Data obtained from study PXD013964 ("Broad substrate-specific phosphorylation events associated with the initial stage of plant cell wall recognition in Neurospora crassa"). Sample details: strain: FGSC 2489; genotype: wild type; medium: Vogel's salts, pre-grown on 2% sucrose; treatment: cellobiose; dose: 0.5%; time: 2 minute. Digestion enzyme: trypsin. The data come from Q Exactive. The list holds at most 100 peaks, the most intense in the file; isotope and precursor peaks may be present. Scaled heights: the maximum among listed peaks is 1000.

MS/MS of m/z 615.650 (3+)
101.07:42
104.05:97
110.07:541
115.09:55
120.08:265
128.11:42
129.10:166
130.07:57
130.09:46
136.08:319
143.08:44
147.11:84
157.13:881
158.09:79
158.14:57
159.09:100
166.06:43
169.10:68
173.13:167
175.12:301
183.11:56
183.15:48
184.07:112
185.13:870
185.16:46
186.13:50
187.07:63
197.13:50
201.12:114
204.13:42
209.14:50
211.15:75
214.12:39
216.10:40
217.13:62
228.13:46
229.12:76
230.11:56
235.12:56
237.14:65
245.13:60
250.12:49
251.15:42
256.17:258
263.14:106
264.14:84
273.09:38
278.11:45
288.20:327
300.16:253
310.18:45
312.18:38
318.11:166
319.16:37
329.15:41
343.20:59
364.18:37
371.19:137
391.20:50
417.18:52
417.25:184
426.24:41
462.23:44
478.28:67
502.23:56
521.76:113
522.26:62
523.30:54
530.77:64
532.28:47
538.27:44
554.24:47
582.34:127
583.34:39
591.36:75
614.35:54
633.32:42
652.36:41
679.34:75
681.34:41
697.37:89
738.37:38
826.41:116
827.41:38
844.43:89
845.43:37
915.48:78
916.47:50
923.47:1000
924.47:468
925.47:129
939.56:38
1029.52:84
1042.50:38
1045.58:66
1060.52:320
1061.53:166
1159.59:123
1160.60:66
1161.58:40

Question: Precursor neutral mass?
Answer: 1843.928 Da, calculated as (m/z − 1.00728) × 3.

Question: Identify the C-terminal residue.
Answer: The residue is arginine (R).

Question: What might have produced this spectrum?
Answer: LAAIDAMVHPFFDELR [99%]

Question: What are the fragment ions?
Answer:
* 175.12 = y(1)
* 288.20 = y(2)
* 417.25 = y(3)
* 532.28 = y(4)
* 679.34 = y(5)
* 826.41 = y(6)
* 923.47 = y(7)
* 462.23 = y(7)(2+)
* 1060.52 = y(8)
* 530.77 = y(8)(2+)
* 1159.59 = y(9)
* 681.34 = y(11)(2+)
* 185.13 = b(2)
* 256.17 = b(3)
* 158.09 = y(1)-NH3
* 1042.50 = y(8)-H2O
* 521.76 = y(8)-H2O(2+)
* 157.13 = a(2)
* 115.09 = int(AA-CO)
* 143.08 = int(AA)
* 187.07 = int(DA)
* 201.12 = int(ID-CO)
* 209.14 = int(VH-CO)
* 217.13 = int(PF-CO)
* 229.12 = int(ID)
* 235.12 = int(HP)
* 237.14 = int(VH)
* 245.13 = int(PF)
* 300.16 = int(AID)
* 318.11 = int(DAM)
* 371.19 = int(AAID)
* 417.18 = int(DAMV)
* 104.05 = imm. M
* 110.07 = imm. H
* 120.08 = imm. F
* 158.14 = a(2) 13C
* 186.13 = b(2) 13C
* 522.26 = y(8)-H2O(2+) 13C
* 827.41 = y(6) 13C
* 924.47 = y(7) 13C
* 925.47 = y(7) 13C2
* 1061.53 = y(8) 13C
* 1160.60 = y(9) 13C

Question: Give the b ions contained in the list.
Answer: b2 and b3.

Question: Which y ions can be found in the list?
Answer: y1, y2, y3, y4, y5, y6, y7, y8, y9 and y11.

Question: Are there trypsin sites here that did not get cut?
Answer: The peptide contains none.

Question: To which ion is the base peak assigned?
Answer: At m/z 923.47: y(7), corresponding to the last 7 residues (PFFDELR), charge 1+.